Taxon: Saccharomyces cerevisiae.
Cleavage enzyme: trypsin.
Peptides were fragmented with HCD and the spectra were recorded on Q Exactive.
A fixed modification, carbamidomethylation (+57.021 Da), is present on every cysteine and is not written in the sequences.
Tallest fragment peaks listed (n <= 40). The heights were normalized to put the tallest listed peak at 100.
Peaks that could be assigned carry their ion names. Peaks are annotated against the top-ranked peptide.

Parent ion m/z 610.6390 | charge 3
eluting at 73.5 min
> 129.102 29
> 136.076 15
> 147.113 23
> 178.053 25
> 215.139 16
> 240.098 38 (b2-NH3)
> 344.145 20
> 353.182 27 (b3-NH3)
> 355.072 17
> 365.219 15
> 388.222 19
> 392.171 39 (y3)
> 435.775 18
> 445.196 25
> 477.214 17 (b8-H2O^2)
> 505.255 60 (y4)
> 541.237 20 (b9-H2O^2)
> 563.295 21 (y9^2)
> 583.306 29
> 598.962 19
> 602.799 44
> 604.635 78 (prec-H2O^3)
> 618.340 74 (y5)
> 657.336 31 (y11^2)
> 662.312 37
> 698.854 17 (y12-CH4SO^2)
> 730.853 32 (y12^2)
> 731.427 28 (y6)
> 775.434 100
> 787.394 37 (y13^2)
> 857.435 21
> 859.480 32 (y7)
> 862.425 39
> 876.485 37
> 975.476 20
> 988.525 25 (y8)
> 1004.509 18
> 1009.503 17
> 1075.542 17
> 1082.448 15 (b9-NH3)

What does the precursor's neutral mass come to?
1828.895 Da, where the mass equals 3 times (m/z − 1.00728).

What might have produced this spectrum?
QQLM(ox)STHEQILICGR, 99%

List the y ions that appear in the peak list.
y3, y4, y5, y6, y7, y8, y9, y11, y12 and y13.

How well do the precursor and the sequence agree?
Calc. m/z 610.6381, error +1.5 ppm.